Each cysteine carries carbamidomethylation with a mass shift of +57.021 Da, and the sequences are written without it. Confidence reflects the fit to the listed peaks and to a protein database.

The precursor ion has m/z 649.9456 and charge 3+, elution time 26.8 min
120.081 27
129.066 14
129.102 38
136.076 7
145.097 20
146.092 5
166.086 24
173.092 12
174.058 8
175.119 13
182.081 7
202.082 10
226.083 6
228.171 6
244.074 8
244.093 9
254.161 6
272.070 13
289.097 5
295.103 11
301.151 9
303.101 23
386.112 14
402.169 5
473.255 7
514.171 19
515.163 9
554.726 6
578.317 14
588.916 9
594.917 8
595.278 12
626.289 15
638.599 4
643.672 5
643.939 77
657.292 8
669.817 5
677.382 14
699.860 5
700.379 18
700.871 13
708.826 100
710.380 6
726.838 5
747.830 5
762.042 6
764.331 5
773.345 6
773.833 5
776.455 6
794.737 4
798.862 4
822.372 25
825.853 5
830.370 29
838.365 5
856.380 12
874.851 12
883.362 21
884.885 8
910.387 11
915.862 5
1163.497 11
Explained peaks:
mz,ion
120.081,Imm-F
166.086,y_1
202.082,internal SGG
226.083,internal NE-H2O
244.093,internal NE
254.161,internal PR
272.070,b_2-NH3
289.097,b_2
386.112,b_3-NH3
514.171,b_4-H2O
554.726,b_9-H2O(2+)
643.939,parent-H2O(3+)
708.826,y_13(2+)
773.345,y_14(2+)
822.372,y_8
825.853,b_15-NH3(2+)
830.370,y_15(2+)
883.362,b_16-NH3(2+)
910.387,y_16(2+)
1163.497,y_11
Candidate peptides:
- QCNEPRPEDSRPSGGDF (0.90)
Molecular formula: C78H118N26O31S; Bonds covered: 7 of 16; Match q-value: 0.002; Species: Homo sapiens; Cleavage: one end was not made by the enzyme; Stretches of unproven order: P5-R6, P7-D9, S10-D16

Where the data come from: The origin of the sample is Homo sapiens. Recorded for this sample: strain: HEK 293T; extract: chymotrypsin digest. The protease used was chymotrypsin. For these measurements the instrument was Q Exactive and fragmentation was done by HCD.